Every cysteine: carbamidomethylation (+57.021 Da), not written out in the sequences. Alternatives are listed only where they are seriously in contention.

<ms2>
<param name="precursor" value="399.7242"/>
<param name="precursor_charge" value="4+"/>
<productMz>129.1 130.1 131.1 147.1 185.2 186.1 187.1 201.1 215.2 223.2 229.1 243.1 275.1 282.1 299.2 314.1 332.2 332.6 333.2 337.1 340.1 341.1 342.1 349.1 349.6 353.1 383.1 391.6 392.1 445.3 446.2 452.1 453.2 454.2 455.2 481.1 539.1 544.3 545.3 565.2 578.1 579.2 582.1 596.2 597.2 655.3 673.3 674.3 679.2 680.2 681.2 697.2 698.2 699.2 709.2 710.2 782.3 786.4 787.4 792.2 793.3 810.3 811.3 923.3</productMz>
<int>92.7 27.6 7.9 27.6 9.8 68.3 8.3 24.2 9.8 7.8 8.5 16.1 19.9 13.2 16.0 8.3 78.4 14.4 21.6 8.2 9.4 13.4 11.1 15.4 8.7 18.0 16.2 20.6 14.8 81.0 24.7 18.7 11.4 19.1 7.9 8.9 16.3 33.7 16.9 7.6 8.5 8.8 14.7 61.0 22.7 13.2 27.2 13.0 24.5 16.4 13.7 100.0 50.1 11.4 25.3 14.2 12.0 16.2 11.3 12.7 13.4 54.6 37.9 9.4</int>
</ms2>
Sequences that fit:
#1 TGSHAQDILEVIGKK (prob. 99%)
Calculated mass: 1594.8679 Da
Mass error: -0.1 ppm
Explained intensity: 53%
Backbone bonds with an ion: 11 of 14
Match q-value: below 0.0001
Protein: thioredoxin-dependent peroxiredoxin (Tery_3959, Q10XN9)
Location: 132-146
Observed mass: 1594.868 Da
Explained peaks: 147.1 (y1 +K), 275.1 (y2 +K), 332.2 (y3 +G), 445.3 (y4 +I), 223.2 (y4²⁺), 544.3 (y5 +V), 673.3 (y6 +E), 337.1 (y6²⁺), 786.4 (y7 +L), 383.1 (b4), 454.2 (b5 +A), 582.1 (b6 +Q), 697.2 (b7 +D), 349.1 (b7²⁺), 810.3 (b8 +I), 923.3 (b9 +L), 129.1 (y1-H2O), 314.1 (y3-H2O), 565.2 (b6-NH3), 679.2 (b7-H2O), 340.1 (b7-H2O²⁺), 446.2 (y4 M+1), 455.2 (b5 M+1), 674.3 (y6 M+1), 698.2 (b7 M+1)

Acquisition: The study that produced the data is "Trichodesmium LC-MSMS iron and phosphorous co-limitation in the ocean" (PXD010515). The sample material stems from Trichodesmium erythraeum IMS101. Experimental condition: strain: IMS101. The protein sample was treated with trypsin for digestion. MS/MS acquired on Orbitrap Fusion. Low-resolution MS/MS; allow 0.5 m/z on fragment masses.